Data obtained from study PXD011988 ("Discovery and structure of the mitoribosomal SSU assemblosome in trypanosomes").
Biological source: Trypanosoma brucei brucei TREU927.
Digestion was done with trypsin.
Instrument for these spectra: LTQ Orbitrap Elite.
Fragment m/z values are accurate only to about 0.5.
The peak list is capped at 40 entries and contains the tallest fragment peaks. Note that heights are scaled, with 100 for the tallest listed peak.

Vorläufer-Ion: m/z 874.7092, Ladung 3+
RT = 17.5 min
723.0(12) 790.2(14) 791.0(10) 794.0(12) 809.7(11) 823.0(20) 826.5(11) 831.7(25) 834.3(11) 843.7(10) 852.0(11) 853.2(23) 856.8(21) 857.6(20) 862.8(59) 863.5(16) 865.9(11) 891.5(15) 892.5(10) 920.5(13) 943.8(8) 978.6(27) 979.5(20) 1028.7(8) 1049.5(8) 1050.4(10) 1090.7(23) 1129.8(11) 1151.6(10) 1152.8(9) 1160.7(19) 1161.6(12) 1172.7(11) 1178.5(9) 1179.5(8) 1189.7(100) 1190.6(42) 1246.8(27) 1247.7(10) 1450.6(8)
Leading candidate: (-17.03)-QAGMYRDDEEGGSAGHSTATSVEQR [0.90]
Modified residues: cyclisation to pyroglutamate on the N-terminus | Formula: C104H160N34O44S | Explained intensity: 27% | Bonds covered: 7 of 24 | Protein: EngB-type G domain-containing protein (Tb07.22O10.800, Q57XL1) | Residues: 173-197 | Order not shown by the fragments: Q1-D8, G11-A14, G15-H16, T18-E23, Q24-R25
Ions assigned:
m/z 723.0: y15²⁺
m/z 823.0: b16²⁺
m/z 852.0: y17²⁺
m/z 891.5: y8
m/z 892.5: y8 isotope
m/z 920.5: b8
m/z 978.6: y9
m/z 979.5: y9 isotope
m/z 1049.5: b9
m/z 1151.6: b23-H2O²⁺
m/z 1160.7: b23²⁺
m/z 1172.7: y11
m/z 1178.5: b10
m/z 1450.6: b14